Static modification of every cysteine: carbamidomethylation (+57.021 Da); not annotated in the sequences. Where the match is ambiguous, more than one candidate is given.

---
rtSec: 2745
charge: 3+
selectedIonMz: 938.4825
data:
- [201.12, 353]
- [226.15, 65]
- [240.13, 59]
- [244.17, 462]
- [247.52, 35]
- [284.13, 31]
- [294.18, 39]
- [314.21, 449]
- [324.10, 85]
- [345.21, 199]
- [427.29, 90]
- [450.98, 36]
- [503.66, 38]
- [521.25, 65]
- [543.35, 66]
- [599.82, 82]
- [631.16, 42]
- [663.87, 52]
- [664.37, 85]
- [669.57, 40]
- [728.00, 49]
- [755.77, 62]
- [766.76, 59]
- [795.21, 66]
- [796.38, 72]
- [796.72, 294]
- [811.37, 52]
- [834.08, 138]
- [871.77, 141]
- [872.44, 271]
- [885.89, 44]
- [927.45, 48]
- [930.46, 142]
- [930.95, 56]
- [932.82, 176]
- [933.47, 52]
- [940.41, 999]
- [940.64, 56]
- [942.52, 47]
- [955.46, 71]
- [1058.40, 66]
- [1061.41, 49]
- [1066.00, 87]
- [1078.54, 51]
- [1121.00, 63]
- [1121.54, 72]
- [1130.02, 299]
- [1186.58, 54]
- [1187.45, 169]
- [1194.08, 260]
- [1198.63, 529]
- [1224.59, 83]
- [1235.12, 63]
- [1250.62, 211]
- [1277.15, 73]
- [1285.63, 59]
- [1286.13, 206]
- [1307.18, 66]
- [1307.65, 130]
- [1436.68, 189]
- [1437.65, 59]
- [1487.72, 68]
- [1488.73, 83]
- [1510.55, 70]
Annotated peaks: 201.12 is b(2); 226.15 is y(2)-H2O; 244.17 is y(2); 314.21 is b(3); 345.21 is y(3); 427.29 is b(4); 543.35 is y(5); 599.82 is y(11)++; 663.87 is y(12)++; 834.08 is y(22)+++; 871.77 is y(23)+++; 927.45 is y(17)-H2O++; 932.82 is p-NH3+++; 942.52 is b(8); 1078.54 is b(19)++; 1130.02 is y(20)++; 1186.58 is b(10); 1194.08 is y(21)++; 1198.63 is y(11); 1235.12 is b(22)++; 1250.62 is y(22)++; 1285.63 is b(23)++; 1307.18 is y(23)++; 1487.72 is b(13); 1488.73 is b(13) isotope
Peptide: TVIIKEEEEDTAEKPGKEEDVVTPK
Probability correct: 0.99
Mods: none
Monoisotopic mass: 2812.4230 Da
Precursor mass error: +1.0 ppm
Share of listed intensity explained: 49%
Cleavages seen: 12 of 24
Protein's organism: Homo sapiens
Residues the ladder does not order: T1-V2, E9-D10, T11-E13, P15-E19, P24-K25

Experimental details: Sample origin: Homo sapiens. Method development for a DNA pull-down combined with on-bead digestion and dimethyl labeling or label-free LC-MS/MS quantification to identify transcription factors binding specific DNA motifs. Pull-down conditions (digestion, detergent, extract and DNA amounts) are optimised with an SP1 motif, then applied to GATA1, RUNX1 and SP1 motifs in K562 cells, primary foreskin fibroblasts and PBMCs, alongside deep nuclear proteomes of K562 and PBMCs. Experimental condition: material: peripheral blood mononuclear cell nuclear extract; treatment: none (nuclear proteome); extract: nuclear extract, FASP digest; method: label-free, SAX fractionation; fraction: SAX pH 4. The proteins had been digested by trypsin. Note that fragmentation was by HCD.